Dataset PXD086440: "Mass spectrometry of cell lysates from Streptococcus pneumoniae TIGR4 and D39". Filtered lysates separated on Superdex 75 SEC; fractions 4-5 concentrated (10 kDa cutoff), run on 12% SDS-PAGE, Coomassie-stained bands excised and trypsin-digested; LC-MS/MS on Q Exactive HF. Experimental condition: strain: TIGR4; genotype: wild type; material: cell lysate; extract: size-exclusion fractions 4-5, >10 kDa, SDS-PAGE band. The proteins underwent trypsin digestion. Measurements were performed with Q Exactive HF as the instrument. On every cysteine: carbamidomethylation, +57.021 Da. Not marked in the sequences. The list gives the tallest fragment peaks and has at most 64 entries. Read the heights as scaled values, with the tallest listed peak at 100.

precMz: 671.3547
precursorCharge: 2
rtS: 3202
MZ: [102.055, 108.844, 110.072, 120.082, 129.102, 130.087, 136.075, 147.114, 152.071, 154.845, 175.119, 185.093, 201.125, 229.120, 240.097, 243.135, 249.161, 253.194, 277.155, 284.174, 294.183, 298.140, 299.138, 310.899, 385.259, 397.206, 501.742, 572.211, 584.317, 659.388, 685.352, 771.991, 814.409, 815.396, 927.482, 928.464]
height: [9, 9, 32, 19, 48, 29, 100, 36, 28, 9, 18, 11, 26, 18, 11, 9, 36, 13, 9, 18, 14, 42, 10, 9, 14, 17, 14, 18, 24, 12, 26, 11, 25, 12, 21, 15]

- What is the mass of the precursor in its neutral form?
  1340.695 Da [(m/z − 1.00728) × 2].

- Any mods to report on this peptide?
  No.

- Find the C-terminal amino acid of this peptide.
  That is arginine (R).

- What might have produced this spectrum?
  DLSVIETPPTNR (prob. 99%)

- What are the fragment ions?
  imm. E: 102.055
y(1): 175.119
a(2): 201.125
b(2): 229.120
b(3)-H2O: 298.140
b(4)-H2O: 397.206
y(5): 584.317
y(6): 685.352
y(7): 814.409
y(8): 927.482